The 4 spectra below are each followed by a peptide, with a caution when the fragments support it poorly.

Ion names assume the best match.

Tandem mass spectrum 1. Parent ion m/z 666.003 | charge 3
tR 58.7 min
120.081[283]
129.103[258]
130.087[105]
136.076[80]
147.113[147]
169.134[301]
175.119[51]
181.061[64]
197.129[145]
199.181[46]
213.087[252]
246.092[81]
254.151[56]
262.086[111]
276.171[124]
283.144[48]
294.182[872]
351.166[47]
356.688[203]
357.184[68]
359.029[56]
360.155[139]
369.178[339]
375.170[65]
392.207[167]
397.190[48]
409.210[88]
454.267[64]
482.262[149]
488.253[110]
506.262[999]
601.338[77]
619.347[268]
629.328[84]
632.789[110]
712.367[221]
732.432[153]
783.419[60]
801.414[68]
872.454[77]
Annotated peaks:
147.113	y1
294.182	y2
409.210	y3
506.262	y4
619.347	y5
732.432	y6
197.129	b2
254.151	b3
369.178	b4
482.262	b5
629.328	b6
801.414	b8
872.454	b9
129.103	y1-H2O
130.087	y1-NH3
276.171	y2-H2O
488.253	y4-H2O
601.338	y5-H2O
351.166	b4-H2O
712.367	b7-H2O
169.134	a2
454.267	a5
213.087	int(PD)
246.092	int(NM)
262.086	int(M(ox)N)
360.155	int(PDF)
120.081	imm. F
Peptide: PVGDLFTAAM(ox)NMILPDFK (confidence 55%); PVGDLFTAAMNM(ox)ILPDFK (confidence 40%)
The peaks do not settle the modification site.
Neutral mass: 1994.987 Da

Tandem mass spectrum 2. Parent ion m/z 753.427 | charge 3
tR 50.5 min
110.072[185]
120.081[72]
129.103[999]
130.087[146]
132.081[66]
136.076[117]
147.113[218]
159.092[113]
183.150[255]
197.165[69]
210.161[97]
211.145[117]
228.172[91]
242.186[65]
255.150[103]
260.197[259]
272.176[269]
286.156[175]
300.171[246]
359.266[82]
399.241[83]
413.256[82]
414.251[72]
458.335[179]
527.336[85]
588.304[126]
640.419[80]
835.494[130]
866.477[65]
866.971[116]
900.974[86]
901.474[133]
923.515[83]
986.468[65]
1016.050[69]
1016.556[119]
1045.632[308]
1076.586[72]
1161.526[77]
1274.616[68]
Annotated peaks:
147.113	y1
260.197	y2
359.266	y3
458.335	y4
835.494	y7
1045.632	y9
866.477	y15^2
1016.050	y17^2
228.172	b2
414.251	b3
527.336	b4
640.419	b5
1076.586	b9
900.974	b15^2
129.103	y1-H2O
130.087	y1-NH3
242.186	y2-H2O
210.161	b2-H2O
211.145	b2-NH3
272.176	int(WI-CO)
286.156	int(VW)
300.171	int(WI)
399.241	int(VWI)
413.256	int(WII)
588.304	int(PLYVD)
110.072	imm. H
136.076	imm. Y
159.092	imm. W
866.971	y15^2 M+1
901.474	b15^2 M+1
1016.556	y17^2 M+1
Peptide: KVWIIYSADHPLYVDVVLK (confidence 99%)
Mods: none | Share of listed intensity explained: 85% | Cleavages seen: 11 of 18 | Neutral mass: 2257.259 Da

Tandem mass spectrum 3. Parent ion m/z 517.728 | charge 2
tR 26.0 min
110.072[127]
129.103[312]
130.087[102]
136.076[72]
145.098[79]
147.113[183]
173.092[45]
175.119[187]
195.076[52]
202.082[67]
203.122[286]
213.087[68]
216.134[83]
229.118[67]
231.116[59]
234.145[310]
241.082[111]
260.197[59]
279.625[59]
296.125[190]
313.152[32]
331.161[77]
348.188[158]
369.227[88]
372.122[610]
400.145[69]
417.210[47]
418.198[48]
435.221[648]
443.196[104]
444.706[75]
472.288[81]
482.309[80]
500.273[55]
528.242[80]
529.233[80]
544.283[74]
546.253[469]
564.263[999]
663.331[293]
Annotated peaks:
147.113	y1
234.145	y2
348.188	y3
435.221	y4
564.263	y5
663.331	y6
241.082	b2
372.122	b3
129.103	y1-H2O
130.087	y1-NH3
216.134	y2-H2O
331.161	y3-NH3
417.210	y4-H2O
418.198	y4-NH3
546.253	y5-H2O
213.087	a2
202.082	int(SN)
203.122	int(MV-CO)
229.118	int(VE)
231.116	int(MV)
Peptide: (pyro)-QEMVESNSK (confidence 99%)
Mods: cyclisation to pyroglutamate on the N-terminus | Share of listed intensity explained: 75% | Cleavages seen: 7 of 8 | Neutral mass: 1033.441 Da

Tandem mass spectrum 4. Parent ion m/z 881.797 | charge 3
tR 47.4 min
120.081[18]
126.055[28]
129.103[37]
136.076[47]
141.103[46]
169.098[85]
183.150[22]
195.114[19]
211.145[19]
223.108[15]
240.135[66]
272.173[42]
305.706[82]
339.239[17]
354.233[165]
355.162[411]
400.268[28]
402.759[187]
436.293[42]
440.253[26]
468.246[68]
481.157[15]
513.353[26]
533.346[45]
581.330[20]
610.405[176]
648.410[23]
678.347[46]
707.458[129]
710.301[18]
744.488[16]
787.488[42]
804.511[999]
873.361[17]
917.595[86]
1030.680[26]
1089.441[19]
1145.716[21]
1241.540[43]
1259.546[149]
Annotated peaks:
272.173	y2
400.268	y3
513.353	y4
610.405	y5
305.706	y5^2
707.458	y6
354.233	y6^2
804.511	y7
402.759	y7^2
917.595	y8
1030.680	y9
1145.716	y10
481.157	b4
710.301	b6
873.361	b7
1089.441	b9
1259.546	b11
787.488	y7-NH3
1241.540	b11-H2O
223.108	a2
141.103	int(PA-CO)
169.098	int(PA)
183.150	int(LP-CO)
195.114	int(PP)
211.145	int(LP)
240.135	int(PAA)
339.239	int(PLK)
355.162	int(PAAD)
436.293	int(PPLK)
468.246	int(PAADL)
533.346	int(PPPLK)
581.330	int(PAADLI)
136.076	imm. Y
Peptide: YSDDTKYTDGLPAADLIPPPLKPR (confidence 99%)
Mods: none | Share of listed intensity explained: 94% | Cleavages seen: 14 of 23 | Neutral mass: 2642.369 Da

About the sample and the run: Source species: Homo sapiens. The digestion used trypsin. Fragmentation by HCD.